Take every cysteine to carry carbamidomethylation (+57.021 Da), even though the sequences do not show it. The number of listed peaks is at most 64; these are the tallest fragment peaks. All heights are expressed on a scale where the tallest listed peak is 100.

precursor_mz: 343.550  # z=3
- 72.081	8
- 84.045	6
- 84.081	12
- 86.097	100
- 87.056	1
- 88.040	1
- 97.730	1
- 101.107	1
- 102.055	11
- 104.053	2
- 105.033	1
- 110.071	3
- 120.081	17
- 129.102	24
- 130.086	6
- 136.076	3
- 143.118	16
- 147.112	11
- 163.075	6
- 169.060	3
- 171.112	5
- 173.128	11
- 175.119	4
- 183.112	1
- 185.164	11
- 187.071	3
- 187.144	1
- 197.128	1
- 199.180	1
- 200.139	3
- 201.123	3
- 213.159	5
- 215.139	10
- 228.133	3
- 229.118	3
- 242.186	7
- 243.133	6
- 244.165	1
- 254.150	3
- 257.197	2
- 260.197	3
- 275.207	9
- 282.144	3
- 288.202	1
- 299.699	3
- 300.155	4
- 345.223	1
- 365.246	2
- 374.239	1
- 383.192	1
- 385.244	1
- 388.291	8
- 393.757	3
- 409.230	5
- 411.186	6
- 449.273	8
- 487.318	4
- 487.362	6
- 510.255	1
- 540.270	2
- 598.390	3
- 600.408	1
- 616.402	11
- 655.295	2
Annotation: L/I immonium (86.097), y1-H2O (129.102), int GL-CO (143.118), K-NH3 immonium (84.081), int VL-CO (185.164), y1 (147.112), y5 (616.402), E immonium (102.055), a2 (215.139), y2 (275.207), V immonium (72.081), y8-H2O(2+) (449.273), y3 (388.291), int LK (242.186), b2 (243.133), y4 (487.362), y1-NH3 (130.086), E-H2O immonium (84.045), int GL (171.112), int VL (213.159), b3 (300.155), y7(2+) (393.757), y5-H2O (598.390), b3-H2O (282.144), int EV-CO (201.123), int EV (229.118), int EG (187.071), y5-H2O(2+) (299.699), int EG-H2O (169.060), y2-H2O (257.197), y6(2+) (365.246), y7-NH3(2+) (385.244), K immonium (101.107)
Best match: IEGLEVLKK
Assignment confidence: 99%
Modifications: none; Elemental formula: C47H85N11O14; Calculated monoisotopic mass: 1027.6277 Da; Share of listed intensity explained: 77%; Protein: Protein phosphatase 1 regulatory subunit 7 (Ppp1r7, Q3UM45); Order not fixed by the main ion series: I1-E2

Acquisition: Material from Mus musculus was analysed. Protease used: trypsin. Fragmentation: HCD; instrument: Q Exactive Plus.